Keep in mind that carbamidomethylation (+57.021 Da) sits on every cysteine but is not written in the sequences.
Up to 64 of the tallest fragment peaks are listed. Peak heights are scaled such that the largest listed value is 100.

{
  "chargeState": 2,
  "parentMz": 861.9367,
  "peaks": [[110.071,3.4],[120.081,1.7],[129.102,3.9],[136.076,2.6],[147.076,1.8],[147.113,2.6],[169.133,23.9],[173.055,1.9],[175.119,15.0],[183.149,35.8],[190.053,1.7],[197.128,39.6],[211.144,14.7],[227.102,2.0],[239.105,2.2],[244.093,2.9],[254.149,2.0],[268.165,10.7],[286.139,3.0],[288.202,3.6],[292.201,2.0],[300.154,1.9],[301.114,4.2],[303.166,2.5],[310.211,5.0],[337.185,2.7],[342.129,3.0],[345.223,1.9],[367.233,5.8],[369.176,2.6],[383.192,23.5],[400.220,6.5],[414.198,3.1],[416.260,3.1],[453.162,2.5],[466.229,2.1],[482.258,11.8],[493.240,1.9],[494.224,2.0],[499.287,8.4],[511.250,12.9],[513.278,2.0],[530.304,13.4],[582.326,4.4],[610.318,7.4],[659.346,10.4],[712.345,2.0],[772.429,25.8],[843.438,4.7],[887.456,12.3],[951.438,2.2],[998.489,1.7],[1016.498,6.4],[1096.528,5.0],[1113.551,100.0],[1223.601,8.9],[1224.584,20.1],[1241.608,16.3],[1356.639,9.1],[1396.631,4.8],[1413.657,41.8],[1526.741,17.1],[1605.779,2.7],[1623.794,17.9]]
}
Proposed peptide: VPIGDQPEDIENQIR (99%)
Modified residues: none
Calculated mass: 1721.8584 Da
Error: +0.2 ppm
Bonds covered: 14 of 14
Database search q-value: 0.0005
Order not fixed by the main ion series: none
Peak labels: y1 = 175.119, y2 = 288.202, y3 = 416.260, y4 = 530.304, y5 = 659.346, y6 = 772.429, y7 = 887.456, y8 = 1016.498, y9 = 1113.551, y10 = 1241.608, y11 = 1356.639, y12 = 1413.657, y13 = 1526.741, y14 = 1623.794, b2 = 197.128, b3 = 310.211, b4 = 367.233, b5 = 482.258, b6 = 610.318, b9 = 951.438, y4-NH3 = 513.278, y8-H2O = 998.489, y9-NH3 = 1096.528, y10-H2O = 1223.601, y10-NH3 = 1224.584, y12-NH3 = 1396.631, y14-H2O = 1605.779, b3-H2O = 292.201, a2 = 169.133, a6 = 582.326, internal GD = 173.055, internal PI-CO = 183.149, internal PI = 211.144, internal PE = 227.102, internal DQ = 244.093, internal PIG = 268.165, internal IGD = 286.139, internal GDQ = 301.114, internal PED = 342.129, internal PIGD = 383.192, internal IGDQ = 414.198, internal PIGDQ = 511.250

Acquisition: The study's record names Spodoptera frugiperda and Trichoplusia ni. Sample details: strain: Sf21; material: cells; extract: tryptic peptides, high pH reversed-phase prefractionated; method: MaxQuant Andromeda peak list, HCD FTMS. Proteins were proteolysed with trypsin. Charge deconvolution was applied to those fragments whose charge was readable.